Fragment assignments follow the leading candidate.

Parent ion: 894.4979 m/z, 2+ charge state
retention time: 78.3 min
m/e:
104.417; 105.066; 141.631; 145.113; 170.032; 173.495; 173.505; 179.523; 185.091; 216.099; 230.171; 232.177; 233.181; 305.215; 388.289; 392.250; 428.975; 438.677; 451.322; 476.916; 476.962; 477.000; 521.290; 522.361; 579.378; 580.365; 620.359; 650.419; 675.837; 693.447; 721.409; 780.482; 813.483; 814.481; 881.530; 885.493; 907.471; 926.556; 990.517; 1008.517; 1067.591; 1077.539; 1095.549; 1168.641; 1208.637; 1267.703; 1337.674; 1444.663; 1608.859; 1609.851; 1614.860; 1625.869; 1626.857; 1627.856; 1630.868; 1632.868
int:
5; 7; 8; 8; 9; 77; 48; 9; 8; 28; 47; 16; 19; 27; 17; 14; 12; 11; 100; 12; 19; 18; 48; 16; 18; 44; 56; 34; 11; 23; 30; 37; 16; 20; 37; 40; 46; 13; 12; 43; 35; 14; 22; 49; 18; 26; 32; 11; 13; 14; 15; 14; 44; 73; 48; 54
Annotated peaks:
- y_1, 451.322
- y_2, 580.365
- y_3, 693.447
- y_4, 780.482
- y_5, 881.530
- y_7, 1067.591
- y_8, 1168.641
- y_9, 1267.703
- b_1, 392.250
- b_2, 521.290
- b_3, 620.359
- b_4, 721.409
- b_6, 907.471
- b_7, 1008.517
- b_8, 1095.549
- b_9, 1208.637
- b_10, 1337.674
- b_7-H2O, 990.517
- b_8-H2O, 1077.539
- prec-H2O²⁺, 885.493
- intact tag, 305.215
First choice: [TMTpro]-SEVTGETSLEK[TMTpro] (99%)
Modified residues: a TMTpro tag on the N-terminus and a TMTpro tag on K11; Elemental formula: C64[13C]14H132N14[15N]4O28; Monoisotopic mass: 1786.9810 Da; Mass error: +0.2 ppm; Share of listed intensity explained: 49%; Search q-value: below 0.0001

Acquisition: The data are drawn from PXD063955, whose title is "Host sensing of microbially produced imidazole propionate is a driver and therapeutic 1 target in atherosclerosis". Species: Mus musculus. The protease here was trypsin. Acquired on Orbitrap Fusion with HCD.